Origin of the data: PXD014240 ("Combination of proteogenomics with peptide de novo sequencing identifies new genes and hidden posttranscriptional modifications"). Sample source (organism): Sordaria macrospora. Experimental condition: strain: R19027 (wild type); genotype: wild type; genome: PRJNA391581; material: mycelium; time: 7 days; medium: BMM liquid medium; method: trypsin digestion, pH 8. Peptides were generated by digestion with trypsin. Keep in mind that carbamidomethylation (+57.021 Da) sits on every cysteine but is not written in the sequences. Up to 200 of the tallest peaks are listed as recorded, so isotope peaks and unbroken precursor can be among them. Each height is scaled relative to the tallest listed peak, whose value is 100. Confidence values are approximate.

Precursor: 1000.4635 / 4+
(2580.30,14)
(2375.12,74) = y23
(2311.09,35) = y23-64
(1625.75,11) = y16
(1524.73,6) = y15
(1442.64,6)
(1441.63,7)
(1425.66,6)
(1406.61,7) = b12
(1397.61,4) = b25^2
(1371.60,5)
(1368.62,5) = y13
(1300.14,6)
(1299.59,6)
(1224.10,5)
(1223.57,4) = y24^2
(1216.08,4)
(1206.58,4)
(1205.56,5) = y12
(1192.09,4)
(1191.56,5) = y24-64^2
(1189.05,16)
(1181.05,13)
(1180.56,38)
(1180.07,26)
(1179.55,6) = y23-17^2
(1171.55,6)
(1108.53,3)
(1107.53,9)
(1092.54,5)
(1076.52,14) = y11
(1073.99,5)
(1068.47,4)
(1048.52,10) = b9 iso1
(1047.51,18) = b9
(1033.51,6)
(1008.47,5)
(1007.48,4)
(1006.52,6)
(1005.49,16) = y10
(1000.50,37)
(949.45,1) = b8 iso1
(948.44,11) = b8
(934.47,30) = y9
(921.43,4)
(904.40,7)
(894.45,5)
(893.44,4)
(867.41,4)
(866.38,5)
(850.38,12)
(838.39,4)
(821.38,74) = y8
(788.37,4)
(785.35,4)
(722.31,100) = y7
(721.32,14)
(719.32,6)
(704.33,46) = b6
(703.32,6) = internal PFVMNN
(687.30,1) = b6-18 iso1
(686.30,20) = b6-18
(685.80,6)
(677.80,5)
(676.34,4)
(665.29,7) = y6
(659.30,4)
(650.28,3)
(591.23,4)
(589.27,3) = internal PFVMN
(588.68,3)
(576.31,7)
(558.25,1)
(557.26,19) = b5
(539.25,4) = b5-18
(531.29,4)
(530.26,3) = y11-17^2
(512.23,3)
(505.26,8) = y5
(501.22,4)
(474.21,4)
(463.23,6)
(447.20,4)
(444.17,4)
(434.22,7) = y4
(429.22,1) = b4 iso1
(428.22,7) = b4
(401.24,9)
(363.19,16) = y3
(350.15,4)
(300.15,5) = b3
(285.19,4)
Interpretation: LGEQEFPFVMNNFAPPDM[Oxidation]VGHTGVYEAAIVGCAATDK
Match confidence: likely
Other possibilities: LGEQEFPFVM[Oxidation]NNFAPPDMVGHTGVYEAAIVGCAATDK [unlikely]
Localization is not certain.
Protein: 2,3-bisphosphoglycerate-independent phosphoglycerate mutase (SMACR_03693, A0A8S9A4J1); Species: Sordaria macrospora